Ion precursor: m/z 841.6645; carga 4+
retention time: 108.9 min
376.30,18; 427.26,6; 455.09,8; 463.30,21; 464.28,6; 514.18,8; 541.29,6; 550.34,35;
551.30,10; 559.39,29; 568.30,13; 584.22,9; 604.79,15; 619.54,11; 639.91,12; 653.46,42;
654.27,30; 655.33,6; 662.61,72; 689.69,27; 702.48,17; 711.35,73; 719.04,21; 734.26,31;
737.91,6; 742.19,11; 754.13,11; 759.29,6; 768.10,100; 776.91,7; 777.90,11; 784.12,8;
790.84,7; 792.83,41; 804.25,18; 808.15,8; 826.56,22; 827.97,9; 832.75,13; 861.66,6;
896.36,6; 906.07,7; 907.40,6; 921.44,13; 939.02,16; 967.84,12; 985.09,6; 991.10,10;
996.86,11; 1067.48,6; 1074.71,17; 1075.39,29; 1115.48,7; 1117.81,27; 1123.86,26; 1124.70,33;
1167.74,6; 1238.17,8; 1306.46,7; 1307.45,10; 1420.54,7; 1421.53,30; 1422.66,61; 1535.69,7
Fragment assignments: 376.30 y1, 463.30 y2, 464.28 y2+i, 550.34 y3, 551.30 y3+i, 559.39 y8²⁺ or b9²⁺, 689.69 y10²⁺, 737.91 y11²⁺, 742.19 b13-H3PO4²⁺, 777.90 b14-H3PO4²⁺, 790.84 b13²⁺, 792.83 y5, 808.15 y13-H3PO4²⁺, 826.56 b14²⁺, 896.36 b16-H3PO4²⁺, 921.44 b7, 985.09 b17-H2O²⁺, 1067.48 b18²⁺, 1075.39 b19-H3PO4²⁺ or y18-H3PO4²⁺, 1117.81 y8 or b9
Plausible peptides:
* [TMT6plex]-VSTTTDSPVS[Phospho]PAQAAS[Phospho]PFIPLDELSSK[TMT6plex] (prob. 0.75)
* [TMT6plex]-VSTTTDS[Phospho]PVSPAQAAS[Phospho]PFIPLDELSSK[TMT6plex] (prob. 0.15)
Too few site-determining ions to place the modification firmly.
From protein: PPP2R1A-PPP2R2A-interacting phosphatase regulator 1 (PABIR1, Q96E09)
Location: 261-287

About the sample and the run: The sample comes from Homo sapiens. Sample conditions: strain: HEK293T; material: cells; extract: phosphopeptide enrichment (Fe-NTA); fraction: 5. Digestion enzyme: trypsin. The instrument was Orbitrap Fusion Lumos, and the fragmentation method was CID. Expect fragment mass errors of up to 0.5 m/z.